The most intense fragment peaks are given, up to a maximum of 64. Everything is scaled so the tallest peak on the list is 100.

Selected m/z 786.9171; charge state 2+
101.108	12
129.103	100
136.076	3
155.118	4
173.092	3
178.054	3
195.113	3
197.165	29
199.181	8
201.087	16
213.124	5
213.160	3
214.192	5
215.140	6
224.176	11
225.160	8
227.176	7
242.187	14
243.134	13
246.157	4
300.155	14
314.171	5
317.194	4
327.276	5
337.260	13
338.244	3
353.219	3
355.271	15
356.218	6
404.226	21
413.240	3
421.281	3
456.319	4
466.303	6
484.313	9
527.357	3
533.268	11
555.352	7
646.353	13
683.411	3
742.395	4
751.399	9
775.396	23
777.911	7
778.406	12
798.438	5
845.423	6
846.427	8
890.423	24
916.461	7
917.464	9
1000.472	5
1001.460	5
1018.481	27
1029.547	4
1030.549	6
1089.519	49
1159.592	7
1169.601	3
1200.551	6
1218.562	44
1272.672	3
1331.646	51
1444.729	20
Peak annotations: 1331.646 -> y12 | 1089.519 -> y10 | 1218.562 -> y11 | 1018.481 -> y9 | 890.423 -> y8 | 775.396 -> y7 | 404.226 -> y4 | 1444.729 -> y13 | 201.087 -> int EA | 355.271 -> b3 | 242.187 -> b2 | 243.134 -> int LE | 646.353 -> y6 | 337.260 -> b3-H2O | 778.406 -> precursor-NH3++ | 101.108 -> a1 | 533.268 -> y5 | 224.176 -> b2-H2O | 484.313 -> b4 | 225.160 -> b2-NH3 | 199.181 -> int LL-CO | 777.911 -> precursor-H2O++ | 227.176 -> int LL | 555.352 -> b5 | 1200.551 -> y11-H2O | 466.303 -> b4-H2O | 356.218 -> int LLE | 215.140 -> int LE-CO | 214.192 -> a2 | 327.276 -> a3 | 1001.460 -> y9-NH3 | 314.171 -> int LEA | 798.438 -> b7 | 1000.472 -> y9-H2O | 317.194 -> y3 | 456.319 -> a4 | 246.157 -> y2 | 742.395 -> b13++ | 338.244 -> b3-NH3 | 527.357 -> a5 | 683.411 -> b6 | 173.092 -> int EA-CO | 1169.601 -> b10
Sequences that fit:
1. KLLEAQDELESARA (almost certain, 99%)
Monoisotopic mass: 1571.8155 Da | Mass error: +2.6 ppm | Matched intensity: 69% | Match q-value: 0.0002 | Neutral mass: 1571.820 Da | Residues the ladder does not order: none

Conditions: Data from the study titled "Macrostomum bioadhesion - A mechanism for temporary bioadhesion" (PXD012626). Sample species: Macrostomum lignano. Sample details: strain: DV1; material: tail tissue; extract: deglycosylated. Peptides were produced with Lys-N as the protease. MS/MS on Q Exactive, fragmentation by HCD.